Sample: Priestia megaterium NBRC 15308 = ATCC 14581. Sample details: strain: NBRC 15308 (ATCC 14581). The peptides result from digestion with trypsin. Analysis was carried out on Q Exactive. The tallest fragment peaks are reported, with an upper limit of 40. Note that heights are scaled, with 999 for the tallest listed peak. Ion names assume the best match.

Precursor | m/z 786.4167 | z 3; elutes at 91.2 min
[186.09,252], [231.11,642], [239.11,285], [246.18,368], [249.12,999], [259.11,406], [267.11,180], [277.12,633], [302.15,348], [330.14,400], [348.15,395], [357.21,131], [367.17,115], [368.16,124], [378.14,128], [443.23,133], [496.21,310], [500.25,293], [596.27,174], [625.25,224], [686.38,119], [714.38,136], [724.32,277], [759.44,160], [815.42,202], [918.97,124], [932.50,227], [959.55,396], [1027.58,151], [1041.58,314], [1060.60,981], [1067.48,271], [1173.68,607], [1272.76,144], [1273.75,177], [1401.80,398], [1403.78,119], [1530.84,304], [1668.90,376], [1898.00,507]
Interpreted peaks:
| m/z | ion |
|---|---|
| 246.18 | y2 |
| 759.44 | y6 |
| 959.55 | y8 |
| 1060.60 | y9 |
| 1173.68 | y10 |
| 1401.80 | y12 |
| 1530.84 | y13 |
| 277.12 | b2 |
| 348.15 | b3 |
| 357.21 | y3-18 |
| 259.11 | b2-18 |
| 330.14 | b3-18 |
| 443.23 | b4-18 |
| 500.25 | b5-18 |
| 1067.48 | b10-18 |
| 249.12 | a2 |
| 239.11 | internal TH |
| 267.11 | internal HE |
| 367.17 | internal GATH |
| 368.16 | internal THE |
Candidate sequences: {"EFALGATHEEVITSLLRDEVK": "confident, 99%"}
Modifications: none | Formula: C104H169N27O35 | Monoisotopic mass: 2356.2274 Da | Precursor error: +0.4 ppm | Explained intensity: 60% | Cleavages seen: 9 of 20 | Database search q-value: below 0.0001 | Protein: Proline--tRNA ligase (proS, A0A0B6ACI4) | Location: 103-123 | Protein's organism: Priestia megaterium